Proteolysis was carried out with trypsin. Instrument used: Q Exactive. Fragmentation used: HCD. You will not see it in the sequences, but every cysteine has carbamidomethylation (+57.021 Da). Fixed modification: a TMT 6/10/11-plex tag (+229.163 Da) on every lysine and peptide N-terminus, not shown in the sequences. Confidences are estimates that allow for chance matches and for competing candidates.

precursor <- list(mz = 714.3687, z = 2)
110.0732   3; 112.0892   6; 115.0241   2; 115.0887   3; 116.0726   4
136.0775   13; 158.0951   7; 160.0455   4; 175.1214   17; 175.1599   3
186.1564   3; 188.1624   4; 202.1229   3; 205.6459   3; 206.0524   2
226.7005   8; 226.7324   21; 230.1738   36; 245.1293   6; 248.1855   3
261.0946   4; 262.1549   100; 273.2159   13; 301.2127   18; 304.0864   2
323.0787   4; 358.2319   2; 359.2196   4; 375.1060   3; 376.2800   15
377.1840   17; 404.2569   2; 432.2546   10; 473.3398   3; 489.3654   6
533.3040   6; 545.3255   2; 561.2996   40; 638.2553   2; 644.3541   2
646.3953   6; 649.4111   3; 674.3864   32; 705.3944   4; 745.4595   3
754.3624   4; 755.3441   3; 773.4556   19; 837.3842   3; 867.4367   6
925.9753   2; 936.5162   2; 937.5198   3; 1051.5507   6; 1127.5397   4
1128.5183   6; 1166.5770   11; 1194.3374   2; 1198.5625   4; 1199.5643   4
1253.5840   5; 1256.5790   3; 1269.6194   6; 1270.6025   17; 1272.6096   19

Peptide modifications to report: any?
The answer is no.

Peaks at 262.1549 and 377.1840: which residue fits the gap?
Measured gap 115.0291 versus residue mass 115.0269: a match to aspartate (D).

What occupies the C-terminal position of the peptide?
Residue: arginine (R).

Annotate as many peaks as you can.
175.1214 y1 +R
262.1549 y2 +S
377.1840 y3 +D
867.4367 y7
301.2127 b1 +A
432.2546 b2 +M
561.2996 b3 +E
674.3864 b4 +I
773.4556 b5 +V
936.5162 b6 +Y
1051.5507 b7 +D
1166.5770 b8 +D
158.0951 y1-17
245.1293 y2-17
638.2553 y5-17
273.2159 a1
404.2569 a2
533.3040 a3
646.3953 a4
745.4595 a5
261.0946 int ME
112.0892 immonium R-17
136.0775 immonium Y
230.1738 whole tag

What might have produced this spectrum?
AMEIVYDDSR - confident, 99%

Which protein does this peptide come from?
Carbamoyl phosphate synthase arginine-specific large chain, chloroplastic (CARB, Q42601), residues 827 to 836; number of other genes with the same peptide: 3.

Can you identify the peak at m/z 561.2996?
Peak at m/z 561.2996, assigned b3: the first 3 residues (AME), charge 1+.

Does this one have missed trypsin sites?
Zero missed sites.